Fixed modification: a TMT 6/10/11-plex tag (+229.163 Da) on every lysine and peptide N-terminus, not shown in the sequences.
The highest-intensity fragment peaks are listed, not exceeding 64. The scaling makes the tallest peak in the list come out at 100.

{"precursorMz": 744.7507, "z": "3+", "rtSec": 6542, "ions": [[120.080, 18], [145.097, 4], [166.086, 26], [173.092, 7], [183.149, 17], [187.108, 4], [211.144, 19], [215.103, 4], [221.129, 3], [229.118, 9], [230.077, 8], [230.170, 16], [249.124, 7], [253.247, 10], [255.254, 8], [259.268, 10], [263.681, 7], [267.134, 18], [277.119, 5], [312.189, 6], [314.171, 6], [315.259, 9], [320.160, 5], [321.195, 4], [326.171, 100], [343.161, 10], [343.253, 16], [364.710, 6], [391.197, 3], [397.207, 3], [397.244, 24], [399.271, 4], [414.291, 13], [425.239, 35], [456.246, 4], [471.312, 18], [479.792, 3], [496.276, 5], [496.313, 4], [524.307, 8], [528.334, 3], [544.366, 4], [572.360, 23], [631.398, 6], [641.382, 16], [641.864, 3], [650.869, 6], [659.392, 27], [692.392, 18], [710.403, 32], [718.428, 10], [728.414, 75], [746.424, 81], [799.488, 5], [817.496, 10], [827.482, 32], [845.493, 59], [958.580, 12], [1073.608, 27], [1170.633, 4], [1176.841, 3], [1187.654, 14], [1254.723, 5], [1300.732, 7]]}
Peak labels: 166.086 -> y1 | 267.134 -> y2 | 343.253 -> b1 | 414.291 -> b2 | 471.312 -> b3 | 572.360 -> b4 | 659.392 -> b5 | 746.424 -> b6 | 845.493 -> b7 | 958.580 -> b8 | 1187.654 -> b10 | 1300.732 -> b11 | 249.124 -> y2-H2O | 320.160 -> y3-H2O | 391.197 -> y4-H2O | 641.382 -> b5-H2O | 728.414 -> b6-H2O | 827.482 -> b7-H2O | 315.259 -> a1 | 544.366 -> a4 | 631.398 -> a5 | 718.428 -> a6 | 817.496 -> a7 | 145.097 -> internal AT-CO | 173.092 -> internal AT | 183.149 -> internal LP-CO | 187.108 -> internal SV | 211.144 -> internal LP | 215.103 -> internal DV | 229.118 -> internal DL | 230.077 -> internal ND | 314.171 -> internal DVV | 326.171 -> internal DLP | 343.161 -> internal IND | 425.239 -> internal PLDV | 456.246 -> internal INDL | 524.307 -> internal PLDVV | 120.080 -> imm(F) | 230.170 -> intact tag
Matches:
#1 LAGTSSVINDLPLDVVAATF, 99%
Modified residues: only the fixed ones
Elemental formula: C98[13C]4H167N22[15N]O32
Cleavages seen: 12 of 19
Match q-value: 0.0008
From protein: Pea (P.sativum) legumin subunit pair mRNA (Q41036)
Location: 166-185
Taxon: Pisum sativum
Neutral mass: 2231.230 Da

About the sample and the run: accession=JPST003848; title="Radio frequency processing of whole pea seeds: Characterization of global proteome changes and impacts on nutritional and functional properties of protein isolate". Organism of origin: Lathyrus oleraceus subsp. oleraceus. Conditions of this sample: material: seed protein isolate. Protein cleavage by trypsin. The mass spectrometer was Q Exactive.